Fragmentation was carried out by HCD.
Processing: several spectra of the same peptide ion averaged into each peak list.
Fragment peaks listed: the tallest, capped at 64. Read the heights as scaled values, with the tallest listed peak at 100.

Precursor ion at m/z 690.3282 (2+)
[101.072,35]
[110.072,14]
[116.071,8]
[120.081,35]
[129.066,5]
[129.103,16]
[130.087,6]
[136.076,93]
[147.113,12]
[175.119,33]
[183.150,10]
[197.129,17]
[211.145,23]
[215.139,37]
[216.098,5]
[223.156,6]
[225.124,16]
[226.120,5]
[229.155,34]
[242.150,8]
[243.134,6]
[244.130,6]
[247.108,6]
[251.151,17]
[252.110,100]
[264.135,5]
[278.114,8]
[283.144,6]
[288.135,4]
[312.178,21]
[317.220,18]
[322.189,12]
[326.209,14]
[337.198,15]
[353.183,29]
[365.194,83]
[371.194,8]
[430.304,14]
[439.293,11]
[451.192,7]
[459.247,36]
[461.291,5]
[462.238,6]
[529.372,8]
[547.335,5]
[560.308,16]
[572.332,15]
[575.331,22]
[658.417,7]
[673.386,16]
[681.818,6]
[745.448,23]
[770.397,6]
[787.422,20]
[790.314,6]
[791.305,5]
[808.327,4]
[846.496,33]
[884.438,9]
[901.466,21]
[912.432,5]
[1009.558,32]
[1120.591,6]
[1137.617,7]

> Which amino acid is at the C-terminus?
Arginine [R].

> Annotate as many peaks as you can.
- 110.072: immonium H
- 120.081: immonium F
- 136.076: immonium Y
- 175.119: y1
- 288.135: a3
- 312.178: y2
- 459.247: y3
- 572.332: y4
- 673.386: y5
- 681.818: precursor-NH3²⁺
- 770.397: y6-NH3
- 787.422: y6
- 790.314: b7-H2O
- 791.305: b7-NH3
- 808.327: b7
- 884.438: y7-NH3
- 901.466: y7

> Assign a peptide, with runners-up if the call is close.
E(-18.01)GFYNNTIFHR
Conf.: very high, 99%
Not ruled out: none close

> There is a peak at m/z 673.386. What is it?
Peak m/z 673.386 -> y5: the last 5 residues (TIFHR), charge 1+.